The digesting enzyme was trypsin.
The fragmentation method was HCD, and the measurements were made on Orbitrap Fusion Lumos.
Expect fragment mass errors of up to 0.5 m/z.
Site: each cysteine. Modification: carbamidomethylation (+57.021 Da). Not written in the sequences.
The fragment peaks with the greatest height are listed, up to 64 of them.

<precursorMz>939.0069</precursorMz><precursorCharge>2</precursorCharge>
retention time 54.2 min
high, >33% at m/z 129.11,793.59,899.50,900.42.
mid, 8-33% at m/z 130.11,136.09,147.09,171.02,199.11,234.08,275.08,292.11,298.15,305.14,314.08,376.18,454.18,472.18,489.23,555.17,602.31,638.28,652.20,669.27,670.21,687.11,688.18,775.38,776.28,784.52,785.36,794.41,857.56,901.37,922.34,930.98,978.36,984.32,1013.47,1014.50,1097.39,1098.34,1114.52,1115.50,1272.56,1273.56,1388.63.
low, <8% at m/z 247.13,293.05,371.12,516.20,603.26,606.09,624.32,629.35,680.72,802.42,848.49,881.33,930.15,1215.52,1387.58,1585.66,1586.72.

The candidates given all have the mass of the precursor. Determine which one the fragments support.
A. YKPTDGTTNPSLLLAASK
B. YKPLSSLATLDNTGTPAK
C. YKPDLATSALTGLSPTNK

A, namely YKPTDGTTNPSLLLAASK. Compare the matched b and y ions: 20 for A, 7 for B and 8 for C.

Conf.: 0.99
Interpreted peaks:
793.59,y16(2+)
129.11,y1-H2O
899.50,y9
900.42,y9 isotope
376.18,y4
784.52,y8-H2O or y16-H2O(2+)
234.08,y2
292.11,b2
489.23,y5
857.56,y17(2+)
1013.47,y10
305.14,y3
1114.52,y11
1272.56,y13
1115.50,y11 isotope
602.31,y6
1014.50,y10 isotope
147.09,y1
1273.56,y13 isotope
1388.63,b13
978.36,b9
638.28,b12(2+)
472.18,b4-H2O or y5-NH3
275.08,b2-NH3
930.98,parent-NH3(2+)
629.35,b12-H2O(2+)
371.12,b3-H2O
1387.58,y14
930.15,parent-H2O(2+)
848.49,y17-H2O(2+)
802.42,y8
1585.66,y16
1586.72,y16 isotope
1215.52,y12